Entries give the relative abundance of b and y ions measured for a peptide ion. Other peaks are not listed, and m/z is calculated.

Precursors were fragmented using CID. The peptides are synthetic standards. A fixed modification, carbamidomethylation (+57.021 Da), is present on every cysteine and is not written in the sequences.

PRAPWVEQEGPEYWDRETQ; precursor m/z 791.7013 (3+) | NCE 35
248.124; 49 (y2) | 254.161; 49 (b2) | 325.198; 49 (b3) | 354.203; 37 (b6(2+)) | 417.691; 24 (y6(2+))
418.724; 85 (b7(2+)) | 482.754; 98 (b8(2+)) | 499.222; 37 (y7(2+)) | 533.268; 256 (y4) | 547.275; 390 (b9(2+))
575.786; 402 (b10(2+)) | 608.330; 207 (b5) | 612.270; 402 (y9(2+)) | 624.312; 73 (b11(2+)) | 640.781; 427 (y10(2+))
648.295; 500 (y5) | 688.833; 366 (b12(2+)) | 705.302; 159 (y11(2+)) | 707.399; 549 (b6) | 769.331; 195 (y12(2+))
770.365; 915 (b13(2+)) | 834.374; 927 (y6) | 836.441; 500 (b7) | 863.405; 402 (b14(2+)) | 883.387; 85 (y14(2+))
920.918; 354 (b15(2+)) | 964.500; 244 (b8) | 976.427; 49 (y15(2+)) | 997.437; 427 (y7) | 998.969; 378 (b16(2+))
1024.953; 110 (y16(2+)) | 1060.471; 146 (y17(2+)) | 1063.490; 1000 (b17(2+)) | 1093.542; 476 (b9) | 1114.014; 927 (b18(2+))
1126.480; 49 (y8) | 1150.564; 415 (b10) | 1223.533; 317 (y9) | 1280.554; 293 (y10) | 1376.659; 49 (b12)
1409.597; 98 (y11) | 1537.655; 12 (y12) | 1539.723; 24 (b13)

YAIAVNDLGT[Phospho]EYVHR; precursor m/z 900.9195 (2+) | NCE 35
312.178; 280 (y2) | 348.192; 170 (b3) | 411.246; 310 (y3) | 419.229; 200 (b4) | 471.197; 70 (y7(2+))
518.297; 200 (b5) | 527.740; 90 (y8(2+)) | 574.310; 480 (y4) | 585.253; 100 (y9(2+)) | 632.340; 100 (b6)
642.274; 310 (y10(2+)) | 691.809; 360 (y11(2+)) | 703.352; 500 (y5) | 727.327; 1000 (y12(2+)) | 747.367; 420 (b7)
783.869; 410 (y13(2+)) | 813.864; 160 (b14(2+)) | 819.388; 270 (y14(2+)) | 860.451; 420 (b8) | 884.366; 410 (y6)
917.473; 60 (b9) | 941.388; 290 (y7) | 1054.472; 580 (y8) | 1098.487; 40 (b10) | 1169.499; 340 (y9)
1227.529; 20 (b11) | 1283.542; 700 (y10) | 1382.610; 130 (y11) | 1390.593; 50 (b12) | 1453.647; 180 (y12)
1489.661; 60 (b13) | 1566.731; 40 (y13) | 1626.720; 240 (b14)

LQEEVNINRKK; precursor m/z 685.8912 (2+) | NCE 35
242.150; 194 (b2) | 275.208; 32 (y2) | 329.722; 81 (y5(2+)) | 371.193; 81 (b3) | 431.309; 161 (y3)
436.277; 48 (y7(2+)) | 500.235; 194 (b4) | 545.352; 194 (y4) | 548.791; 32 (b9(2+)) | 565.320; 274 (y9(2+))
599.304; 210 (b5) | 612.838; 339 (b10(2+)) | 629.349; 274 (y10(2+)) | 658.436; 1000 (y5) | 713.346; 113 (b6)
772.479; 484 (y6) | 826.430; 81 (b7) | 871.547; 177 (y7) | 940.473; 48 (b8) | 1000.590; 161 (y8)
1096.575; 113 (b9) | 1129.632; 242 (y9) | 1224.670; 177 (b10)

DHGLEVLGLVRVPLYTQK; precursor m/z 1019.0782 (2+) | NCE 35
310.115; 10 (b3) | 376.219; 30 (y3) | 423.199; 20 (b4) | 539.282; 30 (y4) | 552.241; 40 (b5)
651.310; 90 (b6) | 652.366; 30 (y5) | 749.419; 200 (y6) | 764.394; 90 (b7) | 821.415; 40 (b8)
831.472; 40 (b15(2+)) | 848.488; 60 (y7) | 864.525; 20 (y15(2+)) | 881.996; 40 (b16(2+)) | 893.035; 150 (y16(2+))
934.499; 90 (b9) | 946.025; 80 (b17(2+)) | 961.565; 1000 (y17(2+)) | 1004.589; 90 (y8) | 1033.568; 40 (b10)
1103.657; 80 (y9) | 1189.669; 90 (b11) | 1216.741; 50 (y10) | 1273.763; 180 (y11) | 1288.737; 230 (b12)
1386.847; 110 (y12) | 1485.915; 60 (y13) | 1498.874; 50 (b14) | 1614.958; 30 (y14) | 1661.937; 50 (b15)
1762.985; 20 (b16) | 1785.063; 10 (y16)

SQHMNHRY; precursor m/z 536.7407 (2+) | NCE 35
216.098; 40 (b2) | 338.182; 90 (y2) | 353.157; 120 (b3) | 360.666; 10 (y5(2+)) | 429.195; 1000 (y6(2+))
446.204; 250 (b7(2+)) | 475.241; 130 (y3) | 484.197; 100 (b4) | 589.284; 240 (y4) | 598.240; 60 (b5)
720.325; 270 (y5) | 735.299; 30 (b6) | 857.384; 200 (y6)